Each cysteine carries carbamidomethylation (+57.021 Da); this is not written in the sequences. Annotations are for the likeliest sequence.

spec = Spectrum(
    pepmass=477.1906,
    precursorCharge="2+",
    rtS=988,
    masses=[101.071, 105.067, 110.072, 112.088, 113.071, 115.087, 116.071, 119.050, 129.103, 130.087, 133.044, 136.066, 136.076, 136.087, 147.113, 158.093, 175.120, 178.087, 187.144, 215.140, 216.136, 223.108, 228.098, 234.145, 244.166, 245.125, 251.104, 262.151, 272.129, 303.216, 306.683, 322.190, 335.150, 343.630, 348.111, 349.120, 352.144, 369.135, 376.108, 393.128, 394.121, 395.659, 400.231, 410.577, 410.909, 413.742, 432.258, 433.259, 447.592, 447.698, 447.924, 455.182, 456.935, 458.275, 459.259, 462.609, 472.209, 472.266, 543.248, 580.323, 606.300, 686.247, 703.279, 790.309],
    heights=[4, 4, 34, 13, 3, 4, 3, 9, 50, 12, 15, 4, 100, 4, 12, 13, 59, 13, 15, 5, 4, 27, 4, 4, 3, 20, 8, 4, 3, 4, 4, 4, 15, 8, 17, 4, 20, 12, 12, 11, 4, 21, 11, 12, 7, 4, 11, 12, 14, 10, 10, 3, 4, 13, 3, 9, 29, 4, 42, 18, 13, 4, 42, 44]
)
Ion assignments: {"y1 +R": 175.120, "y2 +C": 335.150, "y3 +H": 472.209, "y4 +A": 543.248, "y4^2+": 272.129, "y5 +C": 703.279, "y5^2+": 352.144, "y6 +S": 790.309, "y6^2+": 395.659, "b2 +YS": 251.104, "y1-NH3": 158.093, "y3-NH3": 455.182, "y5-NH3": 686.247, "y5-NH3^2+": 343.630, "b3-H2O": 393.128, "a2": 223.108, "internal CAH": 369.135, "immonium H": 110.072, "immonium R-NH3": 112.088, "immonium C(cam)": 133.044, "immonium Y": 136.076}
First choice: YSCAHCR
Chance of being right: 0.99
Mods: only the fixed ones; Chemical formula: C37H56N14O12S2; Calculated mass: 952.3644 Da; Error: +2.4 ppm; Intensity explained: 58%; Bonds covered: 6 of 6; Order taken from the database: none

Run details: Sampled organism(s): Homo sapiens. Recorded for this sample: material: cell line; strain: IOSE397. For digestion, trypsin was used. The method of fragmentation was HCD.